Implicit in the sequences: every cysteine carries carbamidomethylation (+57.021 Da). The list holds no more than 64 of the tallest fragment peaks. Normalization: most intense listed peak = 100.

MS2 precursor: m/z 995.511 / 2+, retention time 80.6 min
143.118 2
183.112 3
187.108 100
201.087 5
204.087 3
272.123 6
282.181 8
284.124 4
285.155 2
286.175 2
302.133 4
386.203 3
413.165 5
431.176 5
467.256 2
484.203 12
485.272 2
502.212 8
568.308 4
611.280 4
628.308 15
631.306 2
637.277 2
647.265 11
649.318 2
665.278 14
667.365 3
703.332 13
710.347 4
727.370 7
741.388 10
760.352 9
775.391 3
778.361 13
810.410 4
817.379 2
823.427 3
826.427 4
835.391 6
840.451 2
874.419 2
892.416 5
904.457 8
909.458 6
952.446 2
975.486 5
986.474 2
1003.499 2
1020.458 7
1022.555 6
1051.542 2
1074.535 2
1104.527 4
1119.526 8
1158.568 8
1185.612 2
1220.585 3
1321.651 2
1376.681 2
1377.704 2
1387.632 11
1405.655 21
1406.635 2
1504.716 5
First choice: ETAEAYLGGQVTNAVVTVPA
Confidence: 0.99
Close rivals: nothing close
Modified residues: none
Chemical formula: C87H140N22O31
Theoretical neutral mass: 1989.0055 Da
Cleavages seen: 14 of 19
Protein match: Heat shock protein 70 (SMACR_08900, A0A8S8ZGZ7)
Protein positions: 127-146
Organism: Sordaria macrospora
Precursor neutral mass: 1989.007 Da
Annotated peaks:
187.11: y2
201.09: internal AE
272.12: internal AEA
284.12: b3-H2O
285.16: internal GQV
286.18: y3
302.13: b3
386.20: internal GQVT
413.17: b4-H2O
431.18: b4
484.20: b5-H2O
502.21: b5
637.28: a6
647.27: b6-H2O
665.28: b6
760.35: b7-H2O
778.36: b7
817.38: b8-H2O
835.39: b8
892.42: b9
1020.46: b10
1119.53: b11
1220.59: b12
1387.63: b14-H2O
1405.66: b14
1504.72: b15

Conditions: Sampled organism(s): Sordaria macrospora. Experimental condition: strain: R19027 (wild type); genotype: wild type; genome: PRJNA391581; material: mycelium; time: 7 days; medium: BMM liquid medium; method: trypsin digestion, pH 8. Enzymatic digestion was performed using trypsin.